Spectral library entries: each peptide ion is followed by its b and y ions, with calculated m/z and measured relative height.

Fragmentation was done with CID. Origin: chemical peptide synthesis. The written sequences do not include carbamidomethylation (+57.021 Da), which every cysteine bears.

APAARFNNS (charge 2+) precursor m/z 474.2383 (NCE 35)
  169.097/12 "b2"
  220.093/5 "y2"
  240.134/7 "b3"
  311.171/4 "b4"
  334.136/3 "y3"
  364.696/2 "b7(2+)"
  390.193/6 "y7(2+)"
  421.717/38 "b8(2+)"
  438.720/100 "y8(2+)"
  467.272/11 "b5"
  481.204/2 "y4"
  614.341/6 "b6"
  637.305/13 "y5"
  708.342/15 "y6"
  728.384/14 "b7"
  779.379/34 "y7"
  842.427/2 "b8"
  876.432/2 "y8"

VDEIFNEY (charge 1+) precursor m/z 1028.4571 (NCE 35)
  344.145/2 "b3"
  425.167/2 "y3"
  457.229/4 "b4"
  572.235/14 "y4"
  604.298/10 "b5"
  685.319/5 "y5"
  718.341/14 "b6"
  814.362/2 "y6"
  847.383/100 "b7"

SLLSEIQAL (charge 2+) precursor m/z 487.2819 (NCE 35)
  203.139/50 "y2"
  314.207/25 "b3"
  331.198/63 "y3"
  401.239/25 "b4"
  444.282/100 "y4"
  530.282/63 "b5"
  573.324/12 "y5"
  643.366/88 "b6"
  660.356/25 "y6"
  771.425/63 "b7"
  773.440/12 "y7"
  842.462/88 "b8"

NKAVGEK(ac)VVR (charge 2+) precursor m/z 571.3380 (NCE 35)
  175.119/3 "y1"
  243.145/22 "b2"
  274.187/4 "y2"
  314.182/25 "b3"
  373.256/4 "y3"
  385.214/2 "b7(2+)"
  413.251/42 "b4"
  470.272/5 "b5"
  484.282/1 "b9(2+)"
  514.317/16 "y9(2+)"
  543.361/12 "y4"
  599.315/4 "b6"
  672.404/7 "y5"
  729.425/100 "y6"
  769.420/3 "b7"
  828.494/97 "y7"
  868.489/6 "b8"
  899.531/96 "y8"
  967.557/9 "b9"

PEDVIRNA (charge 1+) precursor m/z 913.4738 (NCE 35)
  342.130/9 "b3"
  360.199/4 "y3"
  441.198/6 "b4"
  473.283/5 "y4"
  554.282/9 "b5"
  572.352/100 "y5"
  687.378/73 "y6"
  710.383/34 "b6"
  816.421/2 "y7"
  824.426/86 "b7"

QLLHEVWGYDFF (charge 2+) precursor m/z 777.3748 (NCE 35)
  313.155/14 "y2"
  355.234/2 "b3"
  428.182/12 "y3"
  453.745/1 "b7(2+)"
  482.256/2 "b8(2+)"
  492.293/3 "b4"
  563.788/11 "b9(2+)"
  591.245/6 "y4"
  600.261/2 "y9(2+)"
  621.336/52 "b5"
  648.266/21 "y5"
  694.835/100 "b11(2+)"
  713.346/5 "y11(2+)"
  720.404/53 "b6"
  834.346/51 "y6"
  906.483/58 "b7"
  933.414/3 "y7"
  963.505/13 "b8"
  1062.457/3 "y8"
  1126.568/62 "b9"
  1199.516/2 "y9"
  1241.595/29 "b10"
  1312.600/4 "y10"
  1388.663/2 "b11"

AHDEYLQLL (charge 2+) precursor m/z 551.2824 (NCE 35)
  245.186/16 "y2"
  373.245/5 "y3"
  429.193/11 "b7(2+)"
  453.173/1 "b4"
  485.735/100 "b8(2+)"
  486.329/25 "y4"
  616.236/3 "b5"
  649.392/1 "y5"
  729.320/10 "b6"
  857.379/40 "b7"
  970.463/14 "b8"

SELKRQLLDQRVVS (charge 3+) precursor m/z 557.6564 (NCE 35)
  217.082/13 "b2"
  307.685/1 "b5(2+)"
  330.166/2 "b3"
  371.714/2 "b6(2+)"
  408.732/2 "y7(2+)"
  428.256/7 "b7(2+)"
  458.261/2 "b4"
  460.288/4 "y4"
  465.274/2 "y8(2+)"
  484.798/14 "b8(2+)"
  529.304/18 "y9(2+)"
  542.311/22 "b9(2+)"
  588.346/67 "y5"
  606.341/1 "b10(2+)"
  607.354/14 "y10(2+)"
  614.362/2 "b5"
  671.402/48 "y11(2+)"
  684.391/10 "b11(2+)"
  703.373/36 "y6"
  727.944/100 "y12(2+)"
  733.926/21 "b12(2+)"
  742.421/2 "b6"
  783.460/24 "b13(2+)"
  792.465/4 "y13(2+)"
  816.457/16 "y7"
  855.505/2 "b7"
  929.541/2 "y8"
  1083.616/3 "b9"

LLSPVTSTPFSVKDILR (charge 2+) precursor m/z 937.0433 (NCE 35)
  314.207/1 "b3"
  401.287/7 "y3"
  510.329/2 "b5"
  516.314/6 "y4"
  537.819/5 "y9(2+)"
  588.343/2 "y10(2+)"
  611.376/2 "b6"
  631.859/2 "y11(2+)"
  644.409/8 "y5"
  682.383/15 "y12(2+)"
  698.408/2 "b7"
  731.917/3 "y13(2+)"
  736.903/1 "b14(2+)"
  743.477/4 "y6"
  780.443/86 "y14(2+)"
  799.456/3 "b8"
  823.959/66 "y15(2+)"
  830.509/8 "y7"
  880.501/6 "y16(2+)"
  896.509/2 "b9"
  977.578/3 "y8"
  1074.631/100 "y9"
  1175.678/28 "y10"
  1229.678/1 "b12"
  1262.710/30 "y11"
  1357.773/1 "b13"
  1363.758/28 "y12"
  1462.826/4 "y13"
  1472.800/7 "b14"
  1559.879/9 "y14"
  1585.884/2 "b15"
  1646.911/4 "y15"
  1698.968/4 "b16"

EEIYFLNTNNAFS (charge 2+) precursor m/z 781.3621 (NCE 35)
  253.118/8 "y2"
  259.092/5 "b2"
  324.155/1 "y3"
  372.177/21 "b3"
  438.198/2 "y4"
  535.240/30 "b4"
  552.241/7 "y5"
  653.289/39 "y6"
  682.308/54 "b5"
  767.332/100 "y7"
  795.392/61 "b6"
  880.416/53 "y8"
  909.435/42 "b7"
  1010.483/16 "b8"
  1027.484/57 "y9"
  1124.526/6 "b9"
  1190.548/34 "y10"
  1238.569/7 "b10"
  1303.632/2 "y11"
  1309.606/58 "b11"

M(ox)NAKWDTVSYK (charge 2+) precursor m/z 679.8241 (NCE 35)
  262.086/15 "b2"
  310.176/12 "y2"
  333.123/21 "b3"
  397.208/35 "y3"
  461.218/3 "b4"
  496.277/6 "y4"
  513.766/6 "y8(2+)"
  549.285/9 "y9(2+)"
  597.324/47 "y5"
  606.306/3 "y10(2+)"
  606.771/3 "b10(2+)"
  712.351/29 "y6"
  762.324/29 "b6"
  863.372/6 "b7"
  898.430/100 "y7"
  962.440/12 "b8"
  1026.526/35 "y8"
  1049.472/9 "b9"
  1097.563/18 "y9"
  1212.535/9 "b10"

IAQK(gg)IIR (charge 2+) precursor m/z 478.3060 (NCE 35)
  175.119/22 "y1"
  185.128/12 "b2"
  288.203/33 "y2"
  313.187/8 "b3"
  322.216/2 "y4(2+)"
  334.708/6 "b5(2+)"
  386.245/56 "y5(2+)"
  401.287/27 "y3"
  421.764/100 "y6(2+)"
  555.325/15 "b4"
  643.425/48 "y4"
  668.409/23 "b5"
  771.484/34 "y5"
  781.493/33 "b6"
  842.521/9 "y6"